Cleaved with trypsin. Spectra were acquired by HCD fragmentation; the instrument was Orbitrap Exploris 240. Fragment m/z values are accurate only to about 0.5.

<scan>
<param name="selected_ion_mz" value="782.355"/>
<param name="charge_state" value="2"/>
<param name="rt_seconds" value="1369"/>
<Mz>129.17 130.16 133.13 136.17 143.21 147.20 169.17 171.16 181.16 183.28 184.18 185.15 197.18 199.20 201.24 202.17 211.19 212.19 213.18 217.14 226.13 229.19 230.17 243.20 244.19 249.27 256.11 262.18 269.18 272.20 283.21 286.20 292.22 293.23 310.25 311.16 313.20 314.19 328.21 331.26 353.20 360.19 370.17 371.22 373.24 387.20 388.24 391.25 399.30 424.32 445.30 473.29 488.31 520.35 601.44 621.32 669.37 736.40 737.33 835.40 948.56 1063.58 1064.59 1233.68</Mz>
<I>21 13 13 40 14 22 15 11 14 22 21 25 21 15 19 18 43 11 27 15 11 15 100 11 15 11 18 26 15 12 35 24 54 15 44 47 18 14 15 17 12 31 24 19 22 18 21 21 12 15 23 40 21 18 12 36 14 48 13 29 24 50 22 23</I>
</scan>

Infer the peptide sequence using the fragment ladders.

Neutral precursor mass: 1562.695 Da, from m/z 782.355 at charge 2+.

y series, reading in from the C-terminus, initial value water plus a proton (19.018):
y1 147.20: +128.18 = K/Q
y2 262.18: +114.98 = D
y3 391.25: +129.07 = E
y4 520.35: +129.10 = E
y5 621.32: +100.97 = T
y6 736.40: +115.08 = D
y7 835.40: +99.00 = V
y8 948.56: +113.16 = L/I
y9 1063.58: +115.02 = D
y11 1233.68: +170.10 = a mass that would fit A + V, or G + L/I
How far from the last y ion to MH+? 330.02 = an unassigned stretch

Starting from a proton (1.007), the b series reads from the N-terminus:
b2 230.17: +229.16 = a mass that would fit D + N, or K/Q + T
b3 331.26: +101.09 = T
b4 388.24: +56.98 = G

b 388.24 plus y 1063.58 differs from the neutral mass plus two protons by 112.89 = L/I

What the steps support is (229.16 Da)TGLDLVDTEED(K/Q); they leave the rest open. Read L as L or I.

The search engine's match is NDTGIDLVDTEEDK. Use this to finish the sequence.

229.16 = ND (calculated 229.070)
Total: 1562.695 Da calculated, 1562.695 Da from the precursor.

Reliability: 99%
Fragment matches: 129.17 = y1-H2O; 147.20 = y1; 213.18 = b2-NH3; 230.17 = b2; 244.19 = y2-H2O; 262.18 = y2; 313.20 = b3-H2O; 331.26 = b3; 360.19 = a4; 370.17 = b4-H2O; 373.24 = y3-H2O; 388.24 = b4; 391.25 = y3; 473.29 = a5; 520.35 = y4; 621.32 = y5; 736.40 = y6; 737.33 = y6 13C; 835.40 = y7; 948.56 = y8; 1063.58 = y9; 1064.59 = y9 13C; 1233.68 = y11